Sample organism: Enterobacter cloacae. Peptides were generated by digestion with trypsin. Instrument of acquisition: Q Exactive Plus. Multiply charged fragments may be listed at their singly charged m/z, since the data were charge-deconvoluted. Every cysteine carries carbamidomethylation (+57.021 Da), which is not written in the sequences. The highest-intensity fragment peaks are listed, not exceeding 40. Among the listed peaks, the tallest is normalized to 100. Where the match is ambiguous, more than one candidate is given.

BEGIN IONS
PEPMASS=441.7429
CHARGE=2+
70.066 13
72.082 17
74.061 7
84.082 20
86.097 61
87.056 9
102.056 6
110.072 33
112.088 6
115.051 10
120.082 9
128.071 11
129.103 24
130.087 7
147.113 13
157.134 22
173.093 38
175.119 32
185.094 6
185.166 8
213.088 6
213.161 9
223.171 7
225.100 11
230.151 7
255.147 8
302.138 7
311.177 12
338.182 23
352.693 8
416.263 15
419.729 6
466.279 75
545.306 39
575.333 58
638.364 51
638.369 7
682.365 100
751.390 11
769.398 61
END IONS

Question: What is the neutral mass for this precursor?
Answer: (m/z − 1.00728) × 2 = 881.471 Da.

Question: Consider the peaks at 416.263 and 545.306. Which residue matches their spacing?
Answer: The distance between the peaks is 129.043, which fits the residue mass of glutamate (E), 129.043.

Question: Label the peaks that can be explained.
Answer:
mz,ion
175.119,y1 +R
416.263,y3 +QL
545.306,y4 +E
682.365,y5 +H
769.398,y6 +S
338.182,b3 +LSH
751.390,y6-H2O
225.100,SH internal
86.097,immonium L/I
102.056,immonium E
110.072,immonium H
112.088,immonium R-NH3

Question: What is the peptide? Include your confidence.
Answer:
- LSHEQLR, 98%

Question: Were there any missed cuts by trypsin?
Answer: No.

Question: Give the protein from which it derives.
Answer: DNA polymerase III subunit delta (EGK68_06020, A0A427KQ15), residues 293 to 299; the same sequence is also encoded elsewhere (other genes: 6).

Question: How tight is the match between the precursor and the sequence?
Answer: Taking 441.7432 as the calculated m/z, the error equals -0.8 ppm.

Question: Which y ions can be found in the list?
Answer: y1, y3, y4, y5 and y6.